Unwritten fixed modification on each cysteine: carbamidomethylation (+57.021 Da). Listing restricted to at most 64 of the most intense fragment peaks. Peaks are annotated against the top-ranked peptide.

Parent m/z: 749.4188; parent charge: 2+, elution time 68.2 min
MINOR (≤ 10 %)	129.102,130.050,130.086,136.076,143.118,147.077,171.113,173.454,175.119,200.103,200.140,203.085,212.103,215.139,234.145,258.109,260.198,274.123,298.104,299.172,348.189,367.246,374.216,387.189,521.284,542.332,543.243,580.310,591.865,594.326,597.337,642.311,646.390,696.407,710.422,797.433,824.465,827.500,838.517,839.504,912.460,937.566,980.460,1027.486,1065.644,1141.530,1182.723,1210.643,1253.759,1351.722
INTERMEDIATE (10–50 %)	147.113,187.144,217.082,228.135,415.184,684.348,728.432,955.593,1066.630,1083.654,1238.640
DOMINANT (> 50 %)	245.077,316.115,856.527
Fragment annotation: 129.102 -> y1-H2O, 130.086 -> y1-NH3, 143.118 -> int AV-CO, 147.113 -> y1, 171.113 -> int AV, 200.140 -> int VQ-CO, 217.082 -> a2, 228.135 -> int VQ, 245.077 -> b2, 260.198 -> y2, 298.104 -> b3-H2O, 299.172 -> int AVQ, 316.115 -> b3, 367.246 -> int PLR, 387.189 -> a4, 415.184 -> b4, 542.332 -> y9++, 543.243 -> b5, 591.865 -> y10++, 597.337 -> int PLRTE, 642.311 -> b6, 646.390 -> y5, 710.422 -> int PLRTEI, 838.517 -> y7-H2O, 839.504 -> y7-NH3, 856.527 -> y7, 955.593 -> y8, 1065.644 -> y9-H2O, 1066.630 -> y9-NH3, 1083.654 -> y9, 1182.723 -> y10, 1210.643 -> a11, 1238.640 -> b11, 1253.759 -> y11, 1351.722 -> b12
Likeliest peptide: DEAVQVPLRTEIK - 99%
Modified residues: none
Theoretical neutral mass: 1496.8199 Da
Intensity explained: 79%
Backbone bonds with an ion: 8 of 12
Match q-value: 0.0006
Protein match: Outer membrane autotransporter barrel domain protein (HMPREF0397_1639, D5REK4)
Neutral mass: 1496.823 Da
Peptide ends: one end was not made by the enzyme
Order taken from the database: D1-E2, P7-L8, R9-E11

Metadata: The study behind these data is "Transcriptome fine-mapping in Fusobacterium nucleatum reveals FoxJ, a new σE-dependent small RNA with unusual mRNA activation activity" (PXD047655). Sample organism: Fusobacterium nucleatum subsp. nucleatum ATCC 23726. Conditions of this sample: strain: ATCC 23726; material: cells; genome: NZ_CP028109.1. Proteolytic enzyme: trypsin. Fragment spectra were generated by HCD and measured on Orbitrap Fusion.